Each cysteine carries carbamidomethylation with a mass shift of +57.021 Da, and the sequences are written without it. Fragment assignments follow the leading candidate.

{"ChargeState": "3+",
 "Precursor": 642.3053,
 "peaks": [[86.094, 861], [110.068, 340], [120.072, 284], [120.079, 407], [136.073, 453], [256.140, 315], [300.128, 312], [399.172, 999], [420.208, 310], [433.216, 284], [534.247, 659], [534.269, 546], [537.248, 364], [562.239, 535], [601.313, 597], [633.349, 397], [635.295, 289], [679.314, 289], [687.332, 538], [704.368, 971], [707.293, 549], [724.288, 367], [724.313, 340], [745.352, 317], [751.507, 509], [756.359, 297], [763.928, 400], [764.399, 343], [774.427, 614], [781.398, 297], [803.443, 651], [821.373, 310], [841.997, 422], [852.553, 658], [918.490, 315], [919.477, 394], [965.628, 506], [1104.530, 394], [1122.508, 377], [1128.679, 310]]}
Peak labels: y(4)+ at 420.208; y(5)+ at 534.247; y(7)+ at 704.368; y(10)+ at 1104.530; b(3)+ at 300.128; b(6)+ at 724.313; b(7)+ at 821.373; y(7)-NH3+ at 687.332; imm. F at 120.079; imm. Y at 136.073
Best match: NGQFNYPWDVAVNSEGK, 90%
PTMs: none | Molecular formula: C86H121N23O28 | Monoisotopic mass: 1923.8751 Da | Mass error: +9.8 ppm | Share of listed intensity explained: 26% | Bond coverage: 6 of 16 | Source protein: E3 ubiquitin-protein ligase TRIM71 (TRIM71, Q2Q1W2) | Taxon: Homo sapiens | Observed mass: 1923.894 Da

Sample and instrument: Species of origin: Homo sapiens. Sample details: strain: 414C2 induced pluripotent stem cell line; material: cells. Enzyme used for proteolysis: trypsin. Measurements were performed with TripleTOF 5600 as the instrument.